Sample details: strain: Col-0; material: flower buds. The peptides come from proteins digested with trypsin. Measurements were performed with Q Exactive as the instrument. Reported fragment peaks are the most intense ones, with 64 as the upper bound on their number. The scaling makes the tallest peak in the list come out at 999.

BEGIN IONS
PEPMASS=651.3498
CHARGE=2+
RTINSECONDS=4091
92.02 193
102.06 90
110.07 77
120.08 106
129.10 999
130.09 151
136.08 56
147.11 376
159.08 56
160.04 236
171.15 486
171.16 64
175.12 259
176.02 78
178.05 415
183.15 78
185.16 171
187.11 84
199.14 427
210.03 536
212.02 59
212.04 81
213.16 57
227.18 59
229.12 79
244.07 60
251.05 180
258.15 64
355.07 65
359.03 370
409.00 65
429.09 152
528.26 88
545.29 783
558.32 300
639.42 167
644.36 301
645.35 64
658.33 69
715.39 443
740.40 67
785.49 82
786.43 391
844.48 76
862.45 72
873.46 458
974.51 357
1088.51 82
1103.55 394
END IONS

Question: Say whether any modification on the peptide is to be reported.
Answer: Yes; carbamidomethylation on C11.

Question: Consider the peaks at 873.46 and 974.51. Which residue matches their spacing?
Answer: The two peaks differ by 101.05; this matches threonine (T), residue mass 101.05.

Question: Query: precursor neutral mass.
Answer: Using (m/z − 1.00728) × 2, the mass is 1300.685 Da.

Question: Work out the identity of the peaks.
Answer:
- y1, 175.12
- y4, 545.29
- y5, 644.36
- y6, 715.39
- y7, 786.43
- y8, 873.46
- y9, 974.51
- y10, 1103.55
- b2, 199.14
- y4-NH3, 528.26
- a2, 171.15
- internal SA, 159.08
- internal VE, 229.12
- imm. E, 102.06

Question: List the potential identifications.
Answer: VVETSAAVPIC(+57.02)R
ID confidence: 99%

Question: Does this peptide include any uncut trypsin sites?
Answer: No, none.